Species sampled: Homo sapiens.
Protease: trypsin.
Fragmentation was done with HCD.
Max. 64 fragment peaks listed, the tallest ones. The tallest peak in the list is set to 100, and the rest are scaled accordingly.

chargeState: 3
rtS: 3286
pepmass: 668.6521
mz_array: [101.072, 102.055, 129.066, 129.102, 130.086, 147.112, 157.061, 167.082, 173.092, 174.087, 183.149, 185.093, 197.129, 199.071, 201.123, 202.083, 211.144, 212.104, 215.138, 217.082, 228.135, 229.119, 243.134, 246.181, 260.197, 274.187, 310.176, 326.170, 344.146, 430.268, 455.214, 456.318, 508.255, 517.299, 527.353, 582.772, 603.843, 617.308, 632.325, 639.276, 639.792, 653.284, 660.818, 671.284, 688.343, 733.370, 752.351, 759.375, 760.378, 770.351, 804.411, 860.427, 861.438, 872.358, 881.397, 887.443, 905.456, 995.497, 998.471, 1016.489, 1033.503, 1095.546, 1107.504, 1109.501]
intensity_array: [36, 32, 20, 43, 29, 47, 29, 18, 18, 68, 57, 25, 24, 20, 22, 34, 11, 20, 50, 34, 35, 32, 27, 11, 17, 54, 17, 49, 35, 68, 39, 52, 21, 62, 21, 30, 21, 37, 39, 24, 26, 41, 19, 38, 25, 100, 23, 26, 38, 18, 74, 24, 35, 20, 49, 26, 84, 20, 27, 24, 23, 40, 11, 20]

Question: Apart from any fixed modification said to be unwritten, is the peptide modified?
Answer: No, there is none to report.

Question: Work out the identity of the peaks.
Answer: y(1) = 147.112, y(2) = 246.181, y(4) = 430.268, y(5) = 517.299, y(6) = 632.325, y(7) = 733.370, y(8) = 804.411, y(9) = 905.456, y(10) = 1033.503, b(2) = 202.083, b(8) = 872.358, y(1)-H2O = 129.102, y(1)-NH3 = 130.086, y(9)-H2O = 887.443, y(10)-NH3 = 1016.489, y(10)-H2O++ = 508.255, a(2) = 174.087, PID internal = 326.170, PIDE internal = 455.214, PIDESE internal = 671.284, imm(Q) = 101.072, imm(E) = 102.055

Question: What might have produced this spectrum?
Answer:
* NSPIDESEVQTATDSPSVK (secure, 99%)

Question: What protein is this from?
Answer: Zinc finger protein 638 (ZNF638, Q14966), residues 1105 to 1123.

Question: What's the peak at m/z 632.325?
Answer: The signal at m/z 632.325 is annotated y(6): the last 6 residues (DSPSVK), charge 1+.